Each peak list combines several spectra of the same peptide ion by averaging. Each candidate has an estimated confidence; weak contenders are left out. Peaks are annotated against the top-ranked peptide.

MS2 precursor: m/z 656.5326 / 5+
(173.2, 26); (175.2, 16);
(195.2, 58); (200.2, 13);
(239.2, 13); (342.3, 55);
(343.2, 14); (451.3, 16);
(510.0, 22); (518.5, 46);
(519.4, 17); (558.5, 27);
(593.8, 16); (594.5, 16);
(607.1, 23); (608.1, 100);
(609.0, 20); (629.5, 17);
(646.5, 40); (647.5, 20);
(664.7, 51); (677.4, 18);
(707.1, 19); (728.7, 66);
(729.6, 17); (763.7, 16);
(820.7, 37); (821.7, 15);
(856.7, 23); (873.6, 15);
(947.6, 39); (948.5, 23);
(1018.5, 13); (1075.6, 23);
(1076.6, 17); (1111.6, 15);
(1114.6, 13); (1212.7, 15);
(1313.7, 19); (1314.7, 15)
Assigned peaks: 175.2 is y1 +R, 518.5 is y4 +PFV, 646.5 is y5 +Q, 947.6 is y8 +GED, 1075.6 is y9 +Q, 1212.7 is y10 +H, 607.1 is y10++, 1313.7 is y11 +T, 707.1 is y12++ +V, 763.7 is y13++ +L, 195.2 is b2 +GH, 342.3 is b3 +F, 1018.5 is b9, 510.0 is b9++, 558.5 is b10++ +P, 608.1 is b11++ +V, 664.7 is b12++ +I, 728.7 is b13++ +Q, 629.5 is y5-NH3, 873.6 is y7-NH3, 820.7 is b15++ or y14++, 519.4 is y4 13C, 647.5 is y5 13C, 948.5 is y8 13C, 1076.6 is y9 13C, 1314.7 is y11 13C
Peptide matches:
- GHFPEPTHDPVIQIANLVTHQGEDQPFVR (prob. 0.99)
Explained intensity: 78% | Stretches of unproven order: G1-H2, P4-D9, I14-N16, G22-D24, P26-V28

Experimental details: The sample was prepared from Zea mays. Method used for fragmentation: HCD. MS2 resolution: low (0.5 m/z tolerance).